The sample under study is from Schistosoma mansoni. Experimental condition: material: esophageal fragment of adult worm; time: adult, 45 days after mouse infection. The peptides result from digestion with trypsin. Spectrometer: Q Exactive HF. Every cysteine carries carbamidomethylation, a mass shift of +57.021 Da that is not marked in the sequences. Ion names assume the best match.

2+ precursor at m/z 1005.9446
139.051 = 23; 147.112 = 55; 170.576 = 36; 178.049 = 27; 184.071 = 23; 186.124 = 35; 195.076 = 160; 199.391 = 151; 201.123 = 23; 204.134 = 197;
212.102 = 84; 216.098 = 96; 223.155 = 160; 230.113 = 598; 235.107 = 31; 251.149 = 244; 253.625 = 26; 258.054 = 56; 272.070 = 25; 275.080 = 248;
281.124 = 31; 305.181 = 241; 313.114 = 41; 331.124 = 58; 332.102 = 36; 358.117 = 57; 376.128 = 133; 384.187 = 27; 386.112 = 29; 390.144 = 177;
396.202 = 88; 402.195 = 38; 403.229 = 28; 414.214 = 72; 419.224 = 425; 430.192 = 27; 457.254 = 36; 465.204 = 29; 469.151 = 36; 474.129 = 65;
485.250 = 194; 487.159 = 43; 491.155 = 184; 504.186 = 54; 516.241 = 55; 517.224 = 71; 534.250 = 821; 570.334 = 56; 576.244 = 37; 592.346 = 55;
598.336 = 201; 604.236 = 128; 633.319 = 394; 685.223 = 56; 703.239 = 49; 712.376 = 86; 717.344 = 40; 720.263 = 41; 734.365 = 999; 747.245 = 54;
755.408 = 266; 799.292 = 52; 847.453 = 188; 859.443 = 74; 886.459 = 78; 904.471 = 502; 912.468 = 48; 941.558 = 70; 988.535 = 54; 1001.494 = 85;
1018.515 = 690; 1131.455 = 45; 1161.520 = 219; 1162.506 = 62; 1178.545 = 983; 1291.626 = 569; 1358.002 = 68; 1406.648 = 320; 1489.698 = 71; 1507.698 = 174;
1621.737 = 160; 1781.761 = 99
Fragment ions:
y1 147.112
y2-18 186.124
TV internal 201.123
y2 204.134
b2-18 212.102
NT internal 216.098
b2 230.113
CN internal 275.080
y3 305.181
NTD-18 internal 313.114
NTD internal 331.124
CNG internal 332.102
CNT-18 internal 358.117
CNT internal 376.128
b3 390.144
y4-17 402.195
y4 419.224
TVDN internal 430.192
b4-17 487.159
CNTD internal 491.155
b4 504.186
y5-18 516.241
y5-17 517.224
y5 534.250
y6 633.319
b6-17 703.239
y7-17 717.344
b6 720.263
y7 734.365
y8 847.453
y9-18 886.459
y9 904.471
y10-17 1001.494
y10 1018.515
y11-17 1161.520
y11 1178.545
y12 1291.626
y13 1406.648
y14-18 1489.698
y14 1507.698
y15 1621.737
y16 1781.761
Assignment: TQCNTDLCNGLTVDNTGK
P(correct): 99%
Other possibilities: -
PTMs: only the fixed ones
Molecular formula: C78H131N25O33S2
Monoisotopic mass: 2009.8783 Da
Precursor error: -1.8 ppm